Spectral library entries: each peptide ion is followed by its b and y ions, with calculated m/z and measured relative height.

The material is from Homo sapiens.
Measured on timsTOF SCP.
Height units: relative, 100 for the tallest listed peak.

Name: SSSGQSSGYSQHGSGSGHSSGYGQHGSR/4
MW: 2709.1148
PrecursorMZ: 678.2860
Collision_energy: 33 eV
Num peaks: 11
319.125 93 b(4)
447.183 53 b(5)
534.215 41 b(6)
586.763 100 y(11)^2
641.311 81 y(6)
678.269 55 b(8)
827.857 81 y(17)^2
861.396 32 y(8)
935.402 77 y(19)^2
1056.423 16 b(11)
1132.477 67 y(23)^2

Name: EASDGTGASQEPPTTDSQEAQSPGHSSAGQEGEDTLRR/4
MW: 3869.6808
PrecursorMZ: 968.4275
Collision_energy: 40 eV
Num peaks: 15
403.146 61 b(4)
460.167 69 b(5)
561.215 24 b(6)
618.237 56 b(7)
689.274 56 b(8)
771.866 33 y(14)^2
776.306 40 b(9)
848.904 52 y(16)^2
892.420 22 y(17)^2
904.364 66 b(10)
956.449 62 y(18)^2
991.967 50 y(19)^2
1033.407 42 b(11)
1056.489 100 y(20)^2
1606.162 6 b(33)^2

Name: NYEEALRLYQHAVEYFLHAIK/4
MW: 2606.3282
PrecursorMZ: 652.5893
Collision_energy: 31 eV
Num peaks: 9
468.293 45 y(4)
536.199 74 b(4)
560.313 78 y(9)^2
581.377 61 y(5)
607.236 79 b(5)
720.320 86 b(6)
728.391 100 y(12)^2
1020.551 37 y(8)
1280.627 48 b(10)

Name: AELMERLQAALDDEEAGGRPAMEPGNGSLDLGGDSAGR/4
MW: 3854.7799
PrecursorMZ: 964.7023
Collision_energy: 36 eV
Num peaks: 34
366.685 60 y(8)^2
390.210 23 y(4)
480.741 43 y(10)^2
505.237 69 y(5)
524.257 76 y(11)^2
557.290 48 b(10)^2
562.258 51 y(6)
613.832 67 b(11)^2
619.279 100 y(7)
671.345 54 b(12)^2
686.826 60 y(15)^2
730.355 58 b(6)
732.363 53 y(8)
751.348 36 y(16)^2
793.380 43 b(14)^2
847.390 68 y(9)
857.901 6 b(15)^2
893.420 58 b(16)^2
900.913 29 y(19)^2
921.931 47 b(17)^2
960.474 64 y(10)
971.498 11 b(8)
1007.474 14 y(21)^2
1028.492 26 b(19)^2
1035.985 12 y(22)^2
1047.506 23 y(11)
1071.503 65 y(23)^2
1104.528 34 y(12)
1112.537 52 b(21)^2
1226.656 43 b(11)
1242.578 40 b(23)^2
1376.637 42 b(26)^2
1405.148 37 b(27)^2
1505.206 5 b(29)^2

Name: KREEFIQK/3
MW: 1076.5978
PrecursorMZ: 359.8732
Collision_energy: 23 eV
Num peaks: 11
275.171 65 y(2)
345.682 65 b(5)^2
388.255 56 y(3)
397.208 100 y(6)^2
402.224 74 b(6)^2
414.246 73 b(3)
475.259 95 y(7)^2
535.324 43 y(4)
543.289 58 b(4)
690.357 7 b(5)
803.441 59 b(6)

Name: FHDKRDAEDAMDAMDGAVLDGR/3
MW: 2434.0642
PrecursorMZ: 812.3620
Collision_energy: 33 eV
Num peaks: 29
285.135 23 b(2)
400.162 33 b(3)
460.251 100 y(4)
500.236 24 b(8)^2
557.749 45 b(9)^2
559.320 35 y(5)
593.268 57 b(10)^2
625.779 43 y(12)^2
630.357 29 y(6)
658.788 52 b(11)^2
661.297 60 y(13)^2
687.378 26 y(7)
716.302 32 b(12)^2
751.820 32 b(13)^2
802.405 22 y(8)
817.340 65 b(14)^2
818.851 38 y(16)^2
870.422 18 b(7)
874.854 46 b(15)^2
903.365 50 b(16)^2
933.446 26 y(9)
988.417 19 b(18)^2
1004.483 32 y(10)
1018.462 34 y(19)^2
1044.959 45 b(19)^2
1075.976 37 y(20)^2
1102.473 45 b(20)^2
1119.510 21 y(11)
1250.550 12 y(12)

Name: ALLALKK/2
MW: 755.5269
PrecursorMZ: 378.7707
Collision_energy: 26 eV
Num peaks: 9
275.208 73 y(2)
298.213 49 b(3)
369.250 25 b(4)
388.292 39 y(3)
459.329 100 y(4)
482.334 26 b(5)
572.413 88 y(5)
610.429 28 b(6)
685.497 32 y(6)

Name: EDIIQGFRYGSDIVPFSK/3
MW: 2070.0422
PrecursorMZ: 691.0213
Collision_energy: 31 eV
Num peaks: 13
245.077 63 b(2)
358.161 69 b(3)
471.245 68 b(4)
478.266 88 y(4)
634.835 35 y(11)^2
690.419 37 y(6)
736.880 76 y(13)^2
800.910 100 y(14)^2
803.393 24 b(7)
805.445 67 y(7)
913.994 44 y(16)^2
919.460 7 b(16)^2
971.507 7 y(17)^2

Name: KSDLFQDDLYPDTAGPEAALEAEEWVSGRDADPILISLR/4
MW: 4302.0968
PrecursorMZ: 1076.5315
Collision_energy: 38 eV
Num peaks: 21
406.274 100 y(7)^2
463.787 52 y(8)^2
591.314 13 b(5)
601.403 14 y(5)
613.290 56 b(10)^2
661.817 51 b(11)^2
706.896 59 y(13)^2
719.330 50 b(12)^2
769.854 55 b(13)^2
805.373 55 b(14)^2
833.883 53 b(15)^2
949.426 38 b(8)
1014.031 38 y(18)^2
1062.510 56 b(9)
1074.510 47 b(20)^2
1135.095 51 y(20)^2
1174.550 45 b(22)^2
1225.573 26 b(10)
1319.180 30 y(24)^2
1347.690 42 y(25)^2
1621.304 5 y(30)^2

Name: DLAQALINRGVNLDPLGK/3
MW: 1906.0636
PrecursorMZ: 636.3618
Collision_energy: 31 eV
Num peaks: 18
229.118 42 b(2)
300.155 51 b(3)
317.218 30 y(3)
414.271 50 y(4)
428.214 4 b(4)
499.251 26 b(5)
529.298 39 y(5)
534.812 49 y(10)^2
591.833 68 y(11)^2
612.335 9 b(6)
633.352 29 b(12)^2
642.382 33 y(6)
648.375 46 y(12)^2
704.917 82 y(13)^2
740.436 48 y(14)^2
804.465 46 y(15)^2
839.984 100 y(16)^2
995.563 31 b(9)

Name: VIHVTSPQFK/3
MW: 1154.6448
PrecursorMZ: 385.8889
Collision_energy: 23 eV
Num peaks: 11
294.181 68 y(2)
350.219 73 b(3)
422.240 78 y(3)
449.287 54 b(4)
472.253 84 y(8)^2
519.293 48 y(4)
528.795 100 y(9)^2
550.335 45 b(5)
606.325 55 y(5)
707.372 59 y(6)
806.441 83 y(7)

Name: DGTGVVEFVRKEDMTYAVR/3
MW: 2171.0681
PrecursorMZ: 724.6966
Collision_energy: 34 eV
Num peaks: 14
274.103 52 b(3)
331.125 75 b(4)
430.193 65 b(5)
529.262 86 b(6)
658.304 53 b(7)
659.344 100 b(12)^2
740.376 28 y(6)
822.414 50 y(13)^2
855.403 60 y(7)
871.948 59 y(14)^2
904.441 30 b(9)
921.483 53 y(15)^2
949.993 65 y(16)^2
1000.517 62 y(17)^2

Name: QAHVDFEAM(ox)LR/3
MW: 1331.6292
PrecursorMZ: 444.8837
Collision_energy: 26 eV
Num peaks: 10
288.203 78 y(2)
337.162 78 b(3)
435.238 53 y(3)
506.276 73 y(4)
551.257 79 b(5)
567.274 44 y(9)^2
635.318 35 y(5)
698.326 61 b(6)
782.387 100 y(6)
898.405 70 b(8)

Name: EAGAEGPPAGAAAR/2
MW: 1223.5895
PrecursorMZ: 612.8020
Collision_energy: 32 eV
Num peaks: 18
258.108 82 b(3)
317.193 57 y(3)
329.146 100 b(4)
388.230 66 y(4)
445.252 58 y(5)
458.188 39 b(5)
515.210 58 b(6)
516.289 49 y(6)
612.262 49 b(7)
613.342 49 y(7)
710.394 73 y(8)
767.416 75 y(9)
780.352 71 b(9)
896.458 76 y(10)
908.411 52 b(11)
967.496 41 y(11)
1024.517 14 y(12)
1050.485 6 b(13)